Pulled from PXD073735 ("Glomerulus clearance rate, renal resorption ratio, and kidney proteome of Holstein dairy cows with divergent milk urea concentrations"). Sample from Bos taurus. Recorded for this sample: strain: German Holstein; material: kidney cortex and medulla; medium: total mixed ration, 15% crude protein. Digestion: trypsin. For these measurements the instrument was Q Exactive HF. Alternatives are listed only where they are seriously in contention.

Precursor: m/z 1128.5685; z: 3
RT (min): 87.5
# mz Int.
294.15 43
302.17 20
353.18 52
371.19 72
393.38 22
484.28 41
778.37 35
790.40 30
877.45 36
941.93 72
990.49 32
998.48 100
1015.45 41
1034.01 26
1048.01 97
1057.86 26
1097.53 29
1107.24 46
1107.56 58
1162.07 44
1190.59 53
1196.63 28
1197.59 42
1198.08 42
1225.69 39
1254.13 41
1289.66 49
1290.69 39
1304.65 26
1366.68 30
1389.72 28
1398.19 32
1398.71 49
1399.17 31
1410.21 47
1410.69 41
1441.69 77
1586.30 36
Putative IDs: {"TLSSISTSTDAASVVHSTDLVVEAIVENLQM(+15.99)K plus a sodium ion in place of a proton (+21.982 Da), site not determined": 0.40, "something else": 0.60}
Peak assignments: y2 at 294.15, y6 at 778.37, y7 at 877.45, y10 at 1190.59, y11 at 1289.66, y26^2+ at 1398.19, y27^2+ at 1441.69, b3 at 302.17, b10 at 1015.45, b16^2+ at 790.40, b19^2+ at 941.93, b20^2+ at 998.48, b21^2+ at 1048.01, b22^2+ at 1097.53, b23^2+ at 1162.07, b24^2+ at 1197.59, b25^2+ at 1254.13, b4-H2O at 371.19, b5-H2O at 484.28, precursor-CH4SO^3+ at 1107.24